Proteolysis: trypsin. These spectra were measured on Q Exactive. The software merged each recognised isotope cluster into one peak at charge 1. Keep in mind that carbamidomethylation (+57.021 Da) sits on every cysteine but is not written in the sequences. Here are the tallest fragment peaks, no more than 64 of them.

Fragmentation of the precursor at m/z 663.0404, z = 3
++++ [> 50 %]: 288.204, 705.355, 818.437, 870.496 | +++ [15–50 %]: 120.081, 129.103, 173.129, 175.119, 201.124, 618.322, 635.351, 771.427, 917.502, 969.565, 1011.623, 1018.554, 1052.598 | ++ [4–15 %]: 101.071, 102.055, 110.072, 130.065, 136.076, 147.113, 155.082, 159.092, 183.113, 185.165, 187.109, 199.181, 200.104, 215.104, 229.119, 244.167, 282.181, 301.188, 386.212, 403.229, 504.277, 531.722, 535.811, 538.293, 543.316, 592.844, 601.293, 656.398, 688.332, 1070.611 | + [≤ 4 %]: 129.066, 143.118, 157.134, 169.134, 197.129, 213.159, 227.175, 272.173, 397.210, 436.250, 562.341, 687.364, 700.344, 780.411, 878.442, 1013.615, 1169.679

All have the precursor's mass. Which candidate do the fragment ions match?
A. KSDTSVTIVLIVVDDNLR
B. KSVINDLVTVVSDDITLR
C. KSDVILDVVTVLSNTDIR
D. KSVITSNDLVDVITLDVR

Option C.

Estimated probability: 99%
Fragment annotation: 175.12 y1+; 288.20 y2+; 403.23 y3+; 504.28 y4+; 618.32 y5+; 705.36 y6+; 818.44 y7+; 917.50 y8+; 1018.55 y9+; 543.32 b5+; 656.40 b6+; 771.43 b7+; 870.50 b8+; 969.57 b9+; 1070.61 b10+; 535.81 b10++; 1169.68 b11+; 601.29 y5-NH3+; 688.33 y6-NH3+; 1052.60 b10-H2O+; 173.13 int. VT-CO; 183.11 int. VT-H2O; 185.17 int. VI-CO; 187.11 int. DV-CO; 199.18 int. IL-CO; 201.12 int. VT; 213.16 int. VI; 215.10 int. DV; 227.18 int. IL; 229.12 int. LD